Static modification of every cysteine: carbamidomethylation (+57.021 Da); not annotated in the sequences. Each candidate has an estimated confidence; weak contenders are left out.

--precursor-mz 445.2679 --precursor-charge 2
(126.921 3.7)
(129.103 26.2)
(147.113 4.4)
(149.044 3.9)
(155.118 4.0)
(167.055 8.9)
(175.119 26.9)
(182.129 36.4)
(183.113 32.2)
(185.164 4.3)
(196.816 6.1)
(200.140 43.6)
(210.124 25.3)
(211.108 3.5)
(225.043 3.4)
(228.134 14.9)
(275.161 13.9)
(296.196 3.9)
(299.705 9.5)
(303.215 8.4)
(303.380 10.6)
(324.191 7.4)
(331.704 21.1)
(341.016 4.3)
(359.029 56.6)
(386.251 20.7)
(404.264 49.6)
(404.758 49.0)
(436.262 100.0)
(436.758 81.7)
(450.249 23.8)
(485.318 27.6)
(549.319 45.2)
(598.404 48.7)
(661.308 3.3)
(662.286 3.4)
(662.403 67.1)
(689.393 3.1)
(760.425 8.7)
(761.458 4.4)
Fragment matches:
175.119,y1 +R
303.215,y2 +K
450.249,y3 +M[+15.9949]
549.319,y4 +V
275.161,y4^2+
662.403,y5 +I
331.704,y5^2+
228.134,b2 +QV
386.251,y3-CH4SO
485.318,y4-CH4SO
598.404,y5-CH4SO
299.705,y5-CH4SO^2+
210.124,b2-H2O
211.108,b2-NH3
324.191,b3-NH3
200.140,a2
436.262,p-H2O^2+
436.758,p-NH3^2+
Best match: QVIVM[+15.9949]KR
Estimated confidence: 99%
Other contenders: nothing close
Modified residues: oxidation on M5
Molecular formula: C38H72N12O10S
Share of listed intensity explained: 64%
Bond coverage: 5 of 6
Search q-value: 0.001
Protein match: NAD(P) transhydrogenase, mitochondrial (Nnt, A0A2B4SX48)
Protein positions: 1039-1045
Organism: Stylophora pistillata
Order not fixed by the main ion series: Q1-V2

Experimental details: Source organism: Stylophora pistillata. Recorded for this sample: material: whole body tissue; treatment: seawater pCO2 ~940 ppm; time: 62 days; medium: seawater at 28 C; method: Q Exactive HF, label-free. Enzyme: trypsin. Peptide fragmentation: HCD.